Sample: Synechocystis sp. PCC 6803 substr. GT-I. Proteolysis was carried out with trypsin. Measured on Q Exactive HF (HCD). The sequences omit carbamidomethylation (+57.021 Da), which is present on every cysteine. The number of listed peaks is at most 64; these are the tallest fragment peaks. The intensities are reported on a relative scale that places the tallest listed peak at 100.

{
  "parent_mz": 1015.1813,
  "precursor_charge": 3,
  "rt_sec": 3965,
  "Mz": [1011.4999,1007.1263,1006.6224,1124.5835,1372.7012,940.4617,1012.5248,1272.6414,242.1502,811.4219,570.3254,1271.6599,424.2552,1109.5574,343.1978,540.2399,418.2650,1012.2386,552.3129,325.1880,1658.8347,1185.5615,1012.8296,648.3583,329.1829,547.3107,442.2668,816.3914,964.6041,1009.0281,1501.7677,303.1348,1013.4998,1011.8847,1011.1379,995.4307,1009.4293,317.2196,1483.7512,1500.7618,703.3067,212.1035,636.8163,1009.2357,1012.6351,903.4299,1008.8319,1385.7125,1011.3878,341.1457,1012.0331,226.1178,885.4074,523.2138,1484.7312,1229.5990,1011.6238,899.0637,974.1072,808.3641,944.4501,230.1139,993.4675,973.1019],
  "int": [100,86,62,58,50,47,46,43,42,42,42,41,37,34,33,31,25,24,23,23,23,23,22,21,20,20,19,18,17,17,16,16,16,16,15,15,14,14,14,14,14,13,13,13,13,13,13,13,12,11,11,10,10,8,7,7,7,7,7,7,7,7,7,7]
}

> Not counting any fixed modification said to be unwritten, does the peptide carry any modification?
None to report.

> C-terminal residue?
Lysine, i.e. K.

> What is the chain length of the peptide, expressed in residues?
It contains 27 residues.

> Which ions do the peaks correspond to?
212.10 is QT-H2O internal, 226.12 is QP internal, 230.11 is QT internal, 242.15 is b2, 317.22 is y3, 325.19 is b3-H2O, 329.18 is QTV internal, 341.15 is PQD internal, 343.20 is b3, 418.27 is y4, 424.26 is b4-H2O, 442.27 is b4, 540.24 is PQDAQ internal, 547.31 is y5, 552.31 is b5-H2O, 570.33 is b5, 648.36 is y6, 703.31 is PQDAQY internal, 811.42 is y7, 940.46 is y8, 1011.50 is y9, 1109.56 is b10, 1124.58 is y10, 1271.66 is y11, 1372.70 is y12, 1385.71 is b12, 1500.76 is y13, 1501.77 is y13 M+1, 1658.83 is y15

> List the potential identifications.
  LQTVQPQDAQYLSAQTFLAEYTETLGK [99%]

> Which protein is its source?
Slr0818 protein (slr0818, P74054), residues 346 to 372.

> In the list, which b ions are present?
b2, b3, b4, b5, b10 and b12.

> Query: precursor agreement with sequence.
Since the calculated m/z is 1015.1801, the error works out to +1.1 ppm.